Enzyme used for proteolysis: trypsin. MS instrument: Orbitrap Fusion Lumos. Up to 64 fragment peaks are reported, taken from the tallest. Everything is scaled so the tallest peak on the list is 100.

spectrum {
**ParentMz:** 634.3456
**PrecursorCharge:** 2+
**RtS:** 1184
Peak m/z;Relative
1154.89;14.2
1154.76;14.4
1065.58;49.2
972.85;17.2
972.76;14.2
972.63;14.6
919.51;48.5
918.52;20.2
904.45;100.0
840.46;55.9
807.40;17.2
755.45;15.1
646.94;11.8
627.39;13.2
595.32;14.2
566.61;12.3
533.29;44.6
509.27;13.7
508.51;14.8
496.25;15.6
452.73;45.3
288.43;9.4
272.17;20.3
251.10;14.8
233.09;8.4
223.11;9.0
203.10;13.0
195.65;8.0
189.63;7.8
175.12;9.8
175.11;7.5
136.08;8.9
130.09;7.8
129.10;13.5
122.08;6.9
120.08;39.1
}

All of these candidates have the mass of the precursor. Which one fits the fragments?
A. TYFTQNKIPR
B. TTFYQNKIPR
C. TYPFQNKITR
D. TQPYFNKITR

B, which is TTFYQNKIPR.

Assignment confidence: 99%
Explained peaks:
mz,ion
1065.58,y8
533.29,y8^2
120.08,Imm-F
272.17,y2
918.52,y7
755.45,y6
627.39,y5
203.10,b2
175.12,y1
136.08,Imm-Y
175.11,a2